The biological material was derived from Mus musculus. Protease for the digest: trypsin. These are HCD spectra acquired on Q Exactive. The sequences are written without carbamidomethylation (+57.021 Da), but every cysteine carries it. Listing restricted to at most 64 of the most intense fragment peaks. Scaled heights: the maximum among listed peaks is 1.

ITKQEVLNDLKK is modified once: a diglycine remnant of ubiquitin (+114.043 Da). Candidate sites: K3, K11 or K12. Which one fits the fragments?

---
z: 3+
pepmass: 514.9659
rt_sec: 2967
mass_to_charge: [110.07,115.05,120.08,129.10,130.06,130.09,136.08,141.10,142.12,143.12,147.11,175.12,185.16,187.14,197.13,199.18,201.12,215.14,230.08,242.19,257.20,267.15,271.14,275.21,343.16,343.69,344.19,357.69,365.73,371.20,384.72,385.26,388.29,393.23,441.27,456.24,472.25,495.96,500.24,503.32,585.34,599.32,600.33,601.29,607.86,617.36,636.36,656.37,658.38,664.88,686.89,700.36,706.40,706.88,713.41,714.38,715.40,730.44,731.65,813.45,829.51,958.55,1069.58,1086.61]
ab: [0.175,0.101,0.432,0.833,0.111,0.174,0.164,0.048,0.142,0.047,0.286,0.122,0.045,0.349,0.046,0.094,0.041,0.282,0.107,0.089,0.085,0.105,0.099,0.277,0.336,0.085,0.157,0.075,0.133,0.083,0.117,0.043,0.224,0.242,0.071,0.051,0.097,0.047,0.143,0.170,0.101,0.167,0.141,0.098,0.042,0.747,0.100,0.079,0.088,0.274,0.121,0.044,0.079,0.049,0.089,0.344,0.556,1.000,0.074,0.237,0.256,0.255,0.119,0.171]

Modified at K3: ITK[+114.0429]QEVLNDLKK. Fits K3, not K11: y2 at 275.21, y6 at 730.44 and y7 at 829.51. ion(s): y1 at 147.11, y2 at 275.21 and y6 at 730.44 | fits: K3 | does not fit: K12.

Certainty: very strong, 99%
Peaks accounted for: 147.11: y1, 275.21: y2, 388.29: y3, 503.32: y4, 617.36: y5, 730.44: y6, 365.73: y6++, 829.51: y7, 958.55: y8, 1086.61: y9, 664.88: y10++, 715.40: y11++, 215.14: b2, 585.34: b4, 714.38: b5, 357.69: b5++, 813.45: b6, 129.10: y1-H2O, 130.09: y1-NH3, 257.20: y2-H2O, 600.33: y5-NH3, 713.41: y6-NH3, 1069.58: y9-NH3, 656.37: y10-NH3++, 706.40: y11-H2O++, 706.88: y11-NH3++, 197.13: b2-H2O, 187.14: a2, 230.08: ND internal, 242.19: LK internal, 343.16: LND internal, 344.19: TK[+114.0429] internal, 371.20: K[+114.0429]Q internal, 456.24: EVLN internal, 472.25: TK[+114.0429]Q internal, 500.24: K[+114.0429]QE internal, 601.29: TK[+114.0429]QE internal